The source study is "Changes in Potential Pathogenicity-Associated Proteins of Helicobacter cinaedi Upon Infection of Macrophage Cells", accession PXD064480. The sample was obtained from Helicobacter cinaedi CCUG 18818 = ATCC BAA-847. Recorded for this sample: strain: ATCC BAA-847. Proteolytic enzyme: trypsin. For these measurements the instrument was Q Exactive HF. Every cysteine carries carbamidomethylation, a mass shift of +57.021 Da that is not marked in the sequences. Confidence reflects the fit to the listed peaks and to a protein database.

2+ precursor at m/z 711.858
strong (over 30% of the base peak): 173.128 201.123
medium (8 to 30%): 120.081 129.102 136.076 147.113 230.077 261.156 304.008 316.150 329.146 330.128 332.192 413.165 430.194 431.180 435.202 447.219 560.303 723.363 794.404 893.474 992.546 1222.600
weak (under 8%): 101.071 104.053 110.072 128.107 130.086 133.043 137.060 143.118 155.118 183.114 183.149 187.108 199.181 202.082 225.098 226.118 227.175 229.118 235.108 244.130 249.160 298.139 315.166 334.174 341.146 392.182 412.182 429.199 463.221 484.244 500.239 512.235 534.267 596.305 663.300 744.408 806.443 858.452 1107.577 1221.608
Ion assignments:
147.113: y1
261.156: y2
332.192: y3
447.219: y4
560.303: y5
723.363: y6
794.404: y7
893.474: y8
992.546: y9
1107.577: y10
1222.600: y11
201.123: b2
316.150: b3
431.180: b4
129.102: y1-H2O
130.086: y1-NH3
244.130: y2-NH3
315.166: y3-NH3
430.194: y4-NH3
183.114: b2-H2O
298.139: b3-H2O
413.165: b4-H2O
512.235: b5-H2O
173.128: a2
229.118: ID internal
235.108: AY internal
330.128: VN[Deamidated]D internal
334.174: VAY internal
392.182: YID internal
429.199: VN[Deamidated]DV internal
463.221: AYID internal
136.076: imm. Y
ID: TVN[Deamidated]DVVAYIDANK [99%]
PTMs: deamidation on N3 | Theoretical neutral mass: 1421.7038 Da | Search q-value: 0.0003 | Residues the ladder does not order: T1-V2